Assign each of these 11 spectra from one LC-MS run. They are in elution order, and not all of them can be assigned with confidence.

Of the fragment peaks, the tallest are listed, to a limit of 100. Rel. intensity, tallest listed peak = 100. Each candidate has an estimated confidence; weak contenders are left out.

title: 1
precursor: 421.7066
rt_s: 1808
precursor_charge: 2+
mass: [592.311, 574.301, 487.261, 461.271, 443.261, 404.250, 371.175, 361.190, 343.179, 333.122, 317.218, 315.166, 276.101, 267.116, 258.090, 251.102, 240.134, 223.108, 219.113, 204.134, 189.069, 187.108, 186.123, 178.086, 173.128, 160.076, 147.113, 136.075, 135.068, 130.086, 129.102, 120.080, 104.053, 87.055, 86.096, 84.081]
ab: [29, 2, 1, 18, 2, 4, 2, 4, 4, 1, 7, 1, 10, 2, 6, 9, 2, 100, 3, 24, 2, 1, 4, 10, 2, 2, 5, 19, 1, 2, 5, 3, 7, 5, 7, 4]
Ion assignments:
  223.108 a2
  592.311 y6
  204.134 y2
  136.075 imm Y
  461.271 y5
  276.101 int MGS
  251.102 b2
  317.218 y3
  86.096 imm L/I
  104.053 imm M
  258.090 int MGS-H2O
  129.102 y1-H2O
  147.113 y1
  186.123 y2-H2O
  404.250 y4
  84.081 imm K-NH3
  443.261 y5-H2O
  130.086 y1-NH3
  189.069 int MG
  574.301 y6-H2O
  315.166 int GSIG
  187.108 y2-NH3
Best match: SYMGSIGK - 99%
Cleavages seen: 6 of 7

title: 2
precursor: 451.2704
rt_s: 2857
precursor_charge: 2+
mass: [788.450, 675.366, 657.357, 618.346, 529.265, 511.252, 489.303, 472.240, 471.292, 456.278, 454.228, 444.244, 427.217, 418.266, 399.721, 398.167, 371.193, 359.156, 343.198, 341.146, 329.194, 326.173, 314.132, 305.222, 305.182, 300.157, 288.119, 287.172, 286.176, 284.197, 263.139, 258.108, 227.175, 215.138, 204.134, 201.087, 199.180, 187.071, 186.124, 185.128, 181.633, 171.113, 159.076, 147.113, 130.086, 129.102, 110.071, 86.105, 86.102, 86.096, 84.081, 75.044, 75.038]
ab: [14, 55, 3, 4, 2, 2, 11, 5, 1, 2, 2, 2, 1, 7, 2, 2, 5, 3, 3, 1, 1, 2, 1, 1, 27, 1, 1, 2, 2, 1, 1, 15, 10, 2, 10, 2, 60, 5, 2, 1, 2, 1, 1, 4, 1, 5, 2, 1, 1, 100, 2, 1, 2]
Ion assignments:
  86.096 imm L/I
  199.180 a2
  675.366 y7
  305.182 y3
  258.108 int GEA
  788.450 y8
  489.303 y5
  204.134 y2
  227.175 b2
  418.266 y4
  371.193 int LGEA
  129.102 y1-H2O
  187.071 int GE
  147.113 y1
  618.346 y6
  343.198 int ALTG
  657.357 y7-H2O
  84.081 imm K-NH3
  287.172 y3-H2O
  186.124 y2-H2O
  215.138 int LT
  201.087 int EA
  286.176 int ALT
  171.113 int LG
  300.157 int LGE
  185.128 int AL
  159.076 int TG
  471.292 y5-H2O
  284.197 b3
  130.086 y1-NH3
Best match: LLGEALTGK - 99%
Cleavages seen: 8 of 8

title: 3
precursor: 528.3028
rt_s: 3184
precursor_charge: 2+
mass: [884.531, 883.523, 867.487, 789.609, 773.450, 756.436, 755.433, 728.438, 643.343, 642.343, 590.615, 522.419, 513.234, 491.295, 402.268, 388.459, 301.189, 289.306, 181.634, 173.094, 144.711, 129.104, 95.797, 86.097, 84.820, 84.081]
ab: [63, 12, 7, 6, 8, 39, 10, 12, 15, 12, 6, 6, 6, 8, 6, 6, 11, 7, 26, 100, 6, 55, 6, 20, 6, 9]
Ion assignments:
  173.094 y2
  86.097 imm L/I
  883.523 b7
  642.343 b5
  301.189 y3
  755.433 b6
  84.081 imm K-NH3
Best match: RWADIIKPG - 50%; alternatively RWADLIKPG - 5%

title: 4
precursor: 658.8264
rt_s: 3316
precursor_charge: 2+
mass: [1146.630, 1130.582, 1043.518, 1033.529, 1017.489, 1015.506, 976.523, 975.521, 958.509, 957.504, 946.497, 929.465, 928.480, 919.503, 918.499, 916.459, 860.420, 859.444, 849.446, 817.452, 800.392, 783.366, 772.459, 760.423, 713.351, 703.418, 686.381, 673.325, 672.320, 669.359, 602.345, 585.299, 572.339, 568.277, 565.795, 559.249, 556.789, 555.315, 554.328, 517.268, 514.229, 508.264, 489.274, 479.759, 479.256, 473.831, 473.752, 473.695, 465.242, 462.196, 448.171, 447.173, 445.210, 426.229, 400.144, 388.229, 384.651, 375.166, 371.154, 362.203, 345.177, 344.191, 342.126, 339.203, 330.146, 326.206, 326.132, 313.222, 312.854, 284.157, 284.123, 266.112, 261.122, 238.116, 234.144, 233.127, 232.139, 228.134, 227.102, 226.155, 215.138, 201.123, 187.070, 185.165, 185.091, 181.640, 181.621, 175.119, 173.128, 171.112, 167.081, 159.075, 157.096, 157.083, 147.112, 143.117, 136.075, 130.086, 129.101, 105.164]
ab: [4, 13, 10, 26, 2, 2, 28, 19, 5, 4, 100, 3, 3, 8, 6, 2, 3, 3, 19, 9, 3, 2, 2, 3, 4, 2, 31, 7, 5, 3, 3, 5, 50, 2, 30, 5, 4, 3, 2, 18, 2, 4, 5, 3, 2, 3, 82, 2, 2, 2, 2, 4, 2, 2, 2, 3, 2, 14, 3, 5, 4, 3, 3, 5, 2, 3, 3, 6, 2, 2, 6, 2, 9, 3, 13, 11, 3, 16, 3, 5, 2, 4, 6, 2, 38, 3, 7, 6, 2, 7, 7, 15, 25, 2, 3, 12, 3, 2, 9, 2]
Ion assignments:
  946.497 y8
  473.752 y8(2+)
  572.339 y5
  185.091 int PS
  686.381 y6
  565.795 y10(2+)
  1033.529 y9
  157.096 int PS-CO
  849.446 y7
  517.268 y9(2+)
  159.075 a2
  375.166 int PYN
  1130.582 y10
  234.144 y2
  233.127 int PY-CO
  261.122 int PY
  129.101 y1-H2O
  167.081 int PS-H2O
  187.070 b2
  284.123 b3
  362.203 y3
  585.299 int PYNPL
  339.203 int PLQ
  559.249 int PSPYN
  345.177 y3-NH3
  508.264 y9-H2O(2+)
  556.789 y10-H2O(2+)
  371.154 b4
  555.315 y5-NH3
  929.465 y8-NH3
  928.480 y8-H2O
  147.112 y1
  669.359 y6-NH3
  136.075 imm Y
  344.191 y3-H2O
  465.242 y8-NH3(2+)
  445.210 int PSPY
  554.328 y5-H2O
  462.196 int SPYN
  266.112 b3-H2O
  130.086 y1-NH3
Best match: DAPSPYNPLQSK - 99%
Cleavages seen: 9 of 11

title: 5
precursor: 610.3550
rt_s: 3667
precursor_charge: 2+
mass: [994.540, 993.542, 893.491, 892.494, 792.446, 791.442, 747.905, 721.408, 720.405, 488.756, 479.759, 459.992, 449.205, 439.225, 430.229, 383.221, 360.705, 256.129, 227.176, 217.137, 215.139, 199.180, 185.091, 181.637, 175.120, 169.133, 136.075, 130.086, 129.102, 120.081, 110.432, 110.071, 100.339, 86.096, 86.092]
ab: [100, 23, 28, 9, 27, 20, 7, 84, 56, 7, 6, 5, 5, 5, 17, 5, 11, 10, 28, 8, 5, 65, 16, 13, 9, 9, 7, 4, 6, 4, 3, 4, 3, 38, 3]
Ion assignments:
  199.180 a2
  720.405 y6
  86.096 imm L/I
  227.176 b2
  993.542 y9
  791.442 y7
  185.091 int PS
  360.705 y6(2+)
  256.129 int APS
  892.494 y8
  175.120 y1
  136.075 imm Y
  488.756 y9-NH3(2+)
  215.139 int IT
Best match: LITTAPSVVYR - 99%
Cleavages seen: 5 of 10

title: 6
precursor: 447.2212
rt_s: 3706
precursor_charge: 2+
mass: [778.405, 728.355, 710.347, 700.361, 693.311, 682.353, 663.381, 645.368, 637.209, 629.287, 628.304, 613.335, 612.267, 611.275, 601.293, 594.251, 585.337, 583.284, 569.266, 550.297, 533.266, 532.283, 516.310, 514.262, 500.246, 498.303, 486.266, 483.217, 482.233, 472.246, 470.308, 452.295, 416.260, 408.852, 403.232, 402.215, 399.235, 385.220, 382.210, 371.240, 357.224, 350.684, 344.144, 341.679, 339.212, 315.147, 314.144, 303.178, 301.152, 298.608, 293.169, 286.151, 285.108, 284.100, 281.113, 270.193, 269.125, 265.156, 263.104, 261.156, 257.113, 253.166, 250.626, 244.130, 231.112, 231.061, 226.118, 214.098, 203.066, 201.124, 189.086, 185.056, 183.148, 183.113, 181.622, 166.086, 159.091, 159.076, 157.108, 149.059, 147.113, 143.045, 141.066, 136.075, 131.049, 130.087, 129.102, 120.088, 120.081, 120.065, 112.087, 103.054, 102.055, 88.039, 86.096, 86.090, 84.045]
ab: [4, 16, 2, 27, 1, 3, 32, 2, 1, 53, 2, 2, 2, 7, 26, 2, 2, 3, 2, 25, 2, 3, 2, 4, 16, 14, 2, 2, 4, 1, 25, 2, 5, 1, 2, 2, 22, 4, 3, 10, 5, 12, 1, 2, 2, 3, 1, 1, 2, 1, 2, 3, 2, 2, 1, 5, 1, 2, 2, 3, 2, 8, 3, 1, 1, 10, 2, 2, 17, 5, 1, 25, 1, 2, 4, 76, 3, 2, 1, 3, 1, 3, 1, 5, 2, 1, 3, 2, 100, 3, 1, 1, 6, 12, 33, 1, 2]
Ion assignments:
  120.081 imm F
  166.086 y1
  86.096 imm L/I
  700.361 a6
  500.246 b4
  728.355 b6
  88.039 imm D
  253.166 b2-NH3
  357.224 a3
  270.193 b2
  385.220 b3
  482.233 b4-H2O
  250.626 b4(2+)
  263.104 y2-H2O
  585.337 a5
  710.347 b6-H2O
  613.335 b5
  483.217 b4-NH3
  281.113 y2
  344.144 int LDD
  112.087 imm R-NH3
Best match: RLDDIDF - 95%
Cleavages seen: 5 of 6

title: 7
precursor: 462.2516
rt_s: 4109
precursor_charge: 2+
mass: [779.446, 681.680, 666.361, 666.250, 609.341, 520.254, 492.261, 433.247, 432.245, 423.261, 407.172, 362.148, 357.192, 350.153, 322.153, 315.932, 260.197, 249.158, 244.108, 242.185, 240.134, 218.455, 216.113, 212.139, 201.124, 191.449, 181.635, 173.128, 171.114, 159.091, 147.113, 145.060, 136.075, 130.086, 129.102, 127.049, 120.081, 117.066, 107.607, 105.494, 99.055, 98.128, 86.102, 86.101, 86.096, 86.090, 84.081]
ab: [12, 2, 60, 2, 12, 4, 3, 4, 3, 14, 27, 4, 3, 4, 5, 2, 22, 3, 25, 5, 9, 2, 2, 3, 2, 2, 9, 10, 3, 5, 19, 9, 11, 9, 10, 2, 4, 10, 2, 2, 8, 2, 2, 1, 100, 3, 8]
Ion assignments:
  86.096 imm L/I
  666.361 y5
  407.172 int GWY
  244.108 int GW
  260.197 y2
  147.113 y1
  423.261 y3
  609.341 y4
  779.446 y6
  136.075 imm Y
  173.128 int SI-CO
  129.102 y1-H2O
  117.066 a2
  130.086 y1-NH3
  240.134 b3-H2O
  145.060 b2
  84.081 imm K-NH3
  242.185 y2-H2O
  159.091 imm W
  520.254 int IGWY
  171.114 int IG
  357.192 int IGW
  201.124 int SI
  127.049 b2-H2O
  216.113 int GW-CO
Best match: GSIGWYLK - 99%
Cleavages seen: 6 of 7

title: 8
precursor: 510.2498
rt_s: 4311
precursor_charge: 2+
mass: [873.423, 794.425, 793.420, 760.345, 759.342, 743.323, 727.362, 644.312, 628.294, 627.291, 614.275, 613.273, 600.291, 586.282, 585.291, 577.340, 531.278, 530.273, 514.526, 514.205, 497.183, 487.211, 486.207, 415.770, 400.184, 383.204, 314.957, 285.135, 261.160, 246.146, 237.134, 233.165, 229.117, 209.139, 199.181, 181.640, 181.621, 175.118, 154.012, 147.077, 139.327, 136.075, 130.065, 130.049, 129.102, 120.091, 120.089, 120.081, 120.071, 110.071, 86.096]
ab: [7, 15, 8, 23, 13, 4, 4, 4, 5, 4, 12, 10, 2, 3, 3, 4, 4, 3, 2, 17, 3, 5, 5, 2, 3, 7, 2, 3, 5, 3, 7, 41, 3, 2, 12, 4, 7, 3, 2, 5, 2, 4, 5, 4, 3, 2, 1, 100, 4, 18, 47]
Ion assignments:
  120.081 imm F
  86.096 imm L/I
  233.165 a2
  110.071 imm H
  514.205 int DNFH
  759.342 y6
  383.204 y3
  873.423 b7
  237.134 int HV
  261.160 b2
  147.077 y1
  627.291 y5-NH3
  644.312 y5
  130.049 y1-NH3
  246.146 y2
  530.273 y4
  285.135 int FH
  229.117 y2-NH3
  209.139 int HV-CO
Best match: FLDNFHVQ - 99%
Cleavages seen: 6 of 7

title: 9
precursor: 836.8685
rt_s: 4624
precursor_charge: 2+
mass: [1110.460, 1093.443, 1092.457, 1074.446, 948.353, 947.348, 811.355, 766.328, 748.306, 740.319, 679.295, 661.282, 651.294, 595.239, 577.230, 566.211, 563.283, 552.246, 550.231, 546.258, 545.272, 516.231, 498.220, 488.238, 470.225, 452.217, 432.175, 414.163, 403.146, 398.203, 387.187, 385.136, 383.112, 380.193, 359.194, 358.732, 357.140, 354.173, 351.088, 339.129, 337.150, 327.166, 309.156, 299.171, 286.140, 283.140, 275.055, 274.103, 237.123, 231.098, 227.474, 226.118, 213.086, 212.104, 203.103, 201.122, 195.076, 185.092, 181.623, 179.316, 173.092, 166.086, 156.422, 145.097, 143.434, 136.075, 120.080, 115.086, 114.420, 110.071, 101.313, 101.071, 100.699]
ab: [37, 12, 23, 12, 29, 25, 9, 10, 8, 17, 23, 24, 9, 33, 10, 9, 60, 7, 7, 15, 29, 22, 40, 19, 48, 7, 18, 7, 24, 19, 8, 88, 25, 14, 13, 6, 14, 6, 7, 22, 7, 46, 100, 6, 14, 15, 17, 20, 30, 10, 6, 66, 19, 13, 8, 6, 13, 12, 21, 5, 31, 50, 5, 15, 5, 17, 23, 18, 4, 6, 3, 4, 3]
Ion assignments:
  309.156 int PQT-H2O
  385.136 b4-H2O
  563.283 y5
  166.086 y1
  327.166 int PQT
  498.220 b5-H2O
  1110.460 b10
  237.123 y2
  545.272 y5-H2O
  661.282 b6-H2O
  403.146 b4
  1092.457 b10-H2O
  120.080 imm F
  679.295 b6
  516.231 b5
  274.103 int TGD
  398.203 int PQTA
  213.086 b2-H2O
  488.238 a5
  432.175 int STNE
  136.075 imm Y
  546.258 y5-NH3
  286.140 int GDI
  1093.443 b10-NH3
  231.098 b2
  766.328 b7
  651.294 a6
  387.187 int TGDI
  203.103 a2
  101.071 imm Q
Best match: ETGDIYSTNEPQTAF - 99%
Cleavages seen: 8 of 14

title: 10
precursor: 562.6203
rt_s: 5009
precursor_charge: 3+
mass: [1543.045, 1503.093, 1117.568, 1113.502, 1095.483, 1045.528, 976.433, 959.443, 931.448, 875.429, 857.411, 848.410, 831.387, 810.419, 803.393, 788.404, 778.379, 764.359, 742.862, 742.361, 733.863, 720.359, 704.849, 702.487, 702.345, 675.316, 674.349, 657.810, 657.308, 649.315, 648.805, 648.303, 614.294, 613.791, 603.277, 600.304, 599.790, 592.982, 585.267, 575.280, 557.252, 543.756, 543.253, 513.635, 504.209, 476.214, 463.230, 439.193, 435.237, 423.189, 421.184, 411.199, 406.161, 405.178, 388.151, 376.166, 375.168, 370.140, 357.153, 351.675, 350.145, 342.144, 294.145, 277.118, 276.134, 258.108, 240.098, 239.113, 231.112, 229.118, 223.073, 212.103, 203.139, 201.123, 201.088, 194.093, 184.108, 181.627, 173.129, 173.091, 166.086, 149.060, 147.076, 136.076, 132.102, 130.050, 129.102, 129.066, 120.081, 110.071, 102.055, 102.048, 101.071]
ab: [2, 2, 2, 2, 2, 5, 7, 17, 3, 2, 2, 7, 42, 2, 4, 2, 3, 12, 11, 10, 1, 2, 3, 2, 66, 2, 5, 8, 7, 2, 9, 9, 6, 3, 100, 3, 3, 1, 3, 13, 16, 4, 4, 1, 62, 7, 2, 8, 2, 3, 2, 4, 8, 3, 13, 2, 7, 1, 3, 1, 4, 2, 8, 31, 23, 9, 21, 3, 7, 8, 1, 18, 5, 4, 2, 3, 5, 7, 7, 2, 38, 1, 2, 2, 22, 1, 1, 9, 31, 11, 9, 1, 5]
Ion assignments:
  132.102 y1
  557.252 b10(2+)
  764.359 b7
  110.071 imm H
  742.862 b14(2+)+i
  742.361 b14(2+)
  648.805 b12-H2O(2+)+i
  648.303 b12-H2O(2+)
  102.055 imm E
  657.810 b12(2+)+i
  439.193 b4
  976.433 b9
  657.308 b12(2+)
  203.139 y2
  411.199 a4
  613.791 b11(2+)
  704.849 b13-H2O(2+)
  1113.502 b10
  173.091 a2
  421.184 b4-H2O
  1095.483 b10-H2O
  201.088 b2
Best match: AETHPIDPDHISIGAL - 90%
Cleavages seen: 9 of 15

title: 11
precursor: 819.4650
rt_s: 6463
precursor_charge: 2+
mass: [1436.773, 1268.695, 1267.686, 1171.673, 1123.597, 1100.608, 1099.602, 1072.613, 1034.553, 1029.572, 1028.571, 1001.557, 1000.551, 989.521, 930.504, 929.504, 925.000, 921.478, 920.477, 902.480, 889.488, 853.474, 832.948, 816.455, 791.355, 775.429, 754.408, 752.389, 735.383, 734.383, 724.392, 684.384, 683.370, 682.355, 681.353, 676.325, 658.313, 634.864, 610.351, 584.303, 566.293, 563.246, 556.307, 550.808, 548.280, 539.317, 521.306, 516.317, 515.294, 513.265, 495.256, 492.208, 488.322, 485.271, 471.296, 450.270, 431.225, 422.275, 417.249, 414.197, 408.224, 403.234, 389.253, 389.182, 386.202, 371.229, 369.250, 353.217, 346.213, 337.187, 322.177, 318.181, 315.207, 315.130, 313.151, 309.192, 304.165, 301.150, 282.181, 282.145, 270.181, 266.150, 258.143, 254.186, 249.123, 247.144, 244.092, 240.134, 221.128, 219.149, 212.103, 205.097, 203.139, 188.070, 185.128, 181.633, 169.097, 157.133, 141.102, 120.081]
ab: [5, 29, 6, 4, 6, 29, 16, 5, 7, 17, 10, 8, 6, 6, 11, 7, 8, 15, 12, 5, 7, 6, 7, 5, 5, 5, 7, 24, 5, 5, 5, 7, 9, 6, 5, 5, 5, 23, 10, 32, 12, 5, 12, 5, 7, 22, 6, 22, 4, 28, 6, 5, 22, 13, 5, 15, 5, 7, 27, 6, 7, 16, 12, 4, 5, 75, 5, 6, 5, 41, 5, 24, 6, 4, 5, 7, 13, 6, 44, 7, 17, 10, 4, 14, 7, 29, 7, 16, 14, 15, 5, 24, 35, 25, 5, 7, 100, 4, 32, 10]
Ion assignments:
  371.229 y4
  282.181 int PAI
  337.187 int APAP
  203.139 y2
  247.144 b2
  513.265 int PTTGGV
  417.249 int FVGL
  488.322 a5
  516.317 b5
  539.317 y6
  270.181 int VGL
  240.134 int APA
  403.234 b4
  1099.602 b12
  219.149 a2
  450.270 int PAPAI
  304.165 int FVG
  610.351 y7
  1028.571 b11
  266.150 int PAP
  120.081 imm F
  929.504 b10
  414.197 int PTTGG
  353.217 y4-H2O
  1267.686 b14
  185.128 y2-H2O
  346.213 b3
Best match: VFVGLPTTGGVAPAPAIA - 99%
Cleavages seen: 9 of 17

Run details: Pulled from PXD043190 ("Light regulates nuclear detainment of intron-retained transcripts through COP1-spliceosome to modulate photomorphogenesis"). Derived from Arabidopsis thaliana. The sample: genotype: DCS2 overexpression (YFP tag); treatment: immunoprecipitation bait DCS2 (YFP tag). Digestion protease: trypsin. Spectra were acquired by HCD fragmentation; the instrument was Orbitrap Fusion.